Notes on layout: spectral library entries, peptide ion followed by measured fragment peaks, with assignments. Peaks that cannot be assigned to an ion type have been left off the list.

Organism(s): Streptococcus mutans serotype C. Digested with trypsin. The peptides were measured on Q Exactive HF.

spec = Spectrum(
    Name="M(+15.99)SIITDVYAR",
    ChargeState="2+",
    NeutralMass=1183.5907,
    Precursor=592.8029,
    productMz=np.array([86.097, 136.076, 171.076, 175.119, 199.180, 207.079, 227.175, 235.074, 246.156, 284.160, 330.148, 348.158, 409.216, 508.286, 623.317, 724.363, 837.446, 950.522, 1037.556]),
    RelativeIntensity=np.array([82, 20, 5, 21, 6, 16, 4, 45, 4, 14, 14, 47, 4, 43, 22, 79, 100, 27, 17]),
    label=["imm(L/I)", "imm(Y)", "b2-CH4SO", "y1", "int(II-CO)", "a2", "int(II)", "b2", "y2", "b3-CH4SO", "b3-H2O", "b3", "y3", "y4", "y5", "y6", "y7", "y8", "y9"]
)
ID confidence: near certain

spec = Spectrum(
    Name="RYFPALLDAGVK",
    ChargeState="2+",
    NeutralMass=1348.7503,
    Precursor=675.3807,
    productMz=np.array([120.081, 129.102, 130.087, 136.076, 147.112, 229.118, 244.092, 246.182, 303.205, 374.240, 467.241, 635.329, 748.415, 861.502, 976.525, 1104.584, 1175.646, 1203.644]),
    RelativeIntensity=np.array([30, 99, 58, 51, 80, 13, 9, 10, 11, 60, 9, 33, 50, 9, 100, 81, 45, 10]),
    label=["imm(F)", "y1-H2O", "y1-NH3", "imm(Y)", "y1", "int(LD)", "int(DAG)", "y2", "y3", "y4", "b3", "b5", "b6", "b7", "b8", "b10", "y11-H2O", "b11"]
)
ID confidence: near certain

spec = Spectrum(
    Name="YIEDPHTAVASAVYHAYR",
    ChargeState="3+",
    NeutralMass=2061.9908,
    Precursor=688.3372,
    productMz=np.array([175.118, 207.124, 235.119, 239.113, 249.159, 273.642, 277.155, 301.130, 336.165, 338.184, 355.174, 358.159, 372.167, 407.202, 409.218, 479.189, 483.744, 506.271, 519.260, 521.223, 546.278, 577.306, 645.828, 646.327, 654.835, 692.315, 709.341, 714.361, 723.366, 762.888, 771.893, 808.409, 863.415, 879.449, 884.917, 927.415, 966.479, 1037.515, 1097.517, 1136.582, 1166.537, 1207.623, 1237.572, 1255.584, 1290.662, 1308.668]),
    RelativeIntensity=np.array([11, 8, 59, 7, 100, 13, 22, 7, 7, 6, 8, 3, 4, 8, 26, 5, 4, 10, 3, 4, 37, 4, 4, 6, 3, 3, 58, 10, 9, 13, 22, 25, 3, 18, 4, 5, 33, 48, 5, 24, 4, 30, 5, 5, 12, 36]),
    label=["y1", "int(PH-CO)", "int(PH)", "int(HT)", "a2", "y4++", "b2", "int(YH)", "int(PHT)", "y2", "y5++", "int(IED)", "int(YHA)", "int(PHTA)", "y3", "int(EDPH)", "y8++", "int(PHTAV)", "y9++", "b4", "y4", "int(PHTAVA)", "y12-H2O++", "y12-NH3++", "y12++", "y5-NH3", "y5", "y13-H2O++", "y13++", "y14-H2O++", "y14++", "y6", "b16++", "y7", "y16-H2O++", "b8", "y8", "y9", "b10", "y10", "b11-H2O", "y11", "b12-H2O", "b12", "y12-H2O", "y12"]
)
ID confidence: near certain